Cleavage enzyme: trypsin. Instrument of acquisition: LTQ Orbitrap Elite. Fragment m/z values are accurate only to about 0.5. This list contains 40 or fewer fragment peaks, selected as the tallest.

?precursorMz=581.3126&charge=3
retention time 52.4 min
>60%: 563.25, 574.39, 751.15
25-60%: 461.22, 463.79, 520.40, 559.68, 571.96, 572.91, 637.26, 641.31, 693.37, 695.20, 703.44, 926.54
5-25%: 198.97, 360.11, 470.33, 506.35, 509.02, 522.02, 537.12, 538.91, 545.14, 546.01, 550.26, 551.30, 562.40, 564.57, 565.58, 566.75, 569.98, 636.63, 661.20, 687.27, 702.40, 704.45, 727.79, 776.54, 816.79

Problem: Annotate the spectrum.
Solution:
y3 360.11
y4 461.22
b9^2 463.79
b5 470.33
b10^2 520.40
y14^3 538.91
y5 574.39
y11^2 637.26
b12^2 641.31
y12^2 693.37
y6 703.44
y6 isotope 704.45
y13^2 751.15
b9 926.54

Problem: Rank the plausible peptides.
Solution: AGIDLDRANIEITNAR
Confidence: 99%